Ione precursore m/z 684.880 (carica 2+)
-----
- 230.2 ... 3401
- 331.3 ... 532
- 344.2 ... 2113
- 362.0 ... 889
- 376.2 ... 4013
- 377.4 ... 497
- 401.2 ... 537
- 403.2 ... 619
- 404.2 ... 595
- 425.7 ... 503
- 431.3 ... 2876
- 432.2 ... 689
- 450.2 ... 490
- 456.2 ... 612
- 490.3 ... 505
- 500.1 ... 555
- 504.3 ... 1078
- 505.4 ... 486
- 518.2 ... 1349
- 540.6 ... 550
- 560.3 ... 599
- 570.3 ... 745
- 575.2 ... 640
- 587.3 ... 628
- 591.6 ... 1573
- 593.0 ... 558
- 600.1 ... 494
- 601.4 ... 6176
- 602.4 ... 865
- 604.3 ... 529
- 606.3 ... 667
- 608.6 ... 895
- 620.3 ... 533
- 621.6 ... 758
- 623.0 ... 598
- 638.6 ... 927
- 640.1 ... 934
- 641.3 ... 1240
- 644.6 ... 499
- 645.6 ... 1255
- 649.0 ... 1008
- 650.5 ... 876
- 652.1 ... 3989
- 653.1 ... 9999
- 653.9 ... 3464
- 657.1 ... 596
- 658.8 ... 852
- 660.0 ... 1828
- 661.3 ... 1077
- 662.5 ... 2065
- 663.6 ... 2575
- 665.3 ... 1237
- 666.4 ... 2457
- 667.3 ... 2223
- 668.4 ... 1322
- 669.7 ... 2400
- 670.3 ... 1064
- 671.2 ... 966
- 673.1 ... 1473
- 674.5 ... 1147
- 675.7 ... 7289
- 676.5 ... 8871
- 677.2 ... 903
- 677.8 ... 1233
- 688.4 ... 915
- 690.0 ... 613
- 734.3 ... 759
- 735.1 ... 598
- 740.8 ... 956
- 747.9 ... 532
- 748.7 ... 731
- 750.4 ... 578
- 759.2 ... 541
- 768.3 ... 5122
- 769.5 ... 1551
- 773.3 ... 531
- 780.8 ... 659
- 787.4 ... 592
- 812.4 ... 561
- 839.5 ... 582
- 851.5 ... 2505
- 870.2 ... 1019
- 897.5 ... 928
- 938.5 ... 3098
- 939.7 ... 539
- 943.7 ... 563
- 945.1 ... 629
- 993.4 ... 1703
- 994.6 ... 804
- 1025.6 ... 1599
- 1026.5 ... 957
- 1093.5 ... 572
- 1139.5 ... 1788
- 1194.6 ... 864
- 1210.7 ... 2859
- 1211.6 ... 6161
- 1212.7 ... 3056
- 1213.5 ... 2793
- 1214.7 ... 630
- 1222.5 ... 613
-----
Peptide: (tmt)-NSSYSPQK(tmt)
Conf.: 99%
PTMs: a TMT 6/10/11-plex tag on the N-terminus and a TMT 6/10/11-plex tag on K8
Theoretical neutral mass: 1367.7451 Da
Intensity explained: 31%
Bonds covered: 7 of 7
From protein: Protein FAM171B (FAM171B, Q6P995)
Residues: 432-439
Organism: Homo sapiens
Order not fixed by the main ion series: none
Fragment ions: {"344.2": "b1", "376.2": "y1", "377.4": "y1 isotope", "403.2": "a2", "431.3": "b2", "432.2": "b2 isotope", "490.3": "a3", "500.1": "b3-18", "504.3": "y2", "505.4": "y2 isotope", "518.2": "b3", "601.4": "y3", "602.4": "y3 isotope", "670.3": "y4-18", "675.7": "parent-18^2+", "688.4": "y4", "750.4": "b5-18", "768.3": "b5", "769.5": "b5 isotope", "851.5": "y5", "938.5": "y6", "993.4": "b7", "1025.6": "y7", "1026.5": "y7 isotope"}

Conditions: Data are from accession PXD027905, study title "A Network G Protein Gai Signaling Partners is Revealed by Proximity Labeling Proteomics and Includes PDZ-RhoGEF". Species of origin: Homo sapiens. Enzymatic digestion was performed using trypsin. Instrument = Orbitrap Fusion; fragmentation = CID. Fragment tolerance: 0.5 m/z.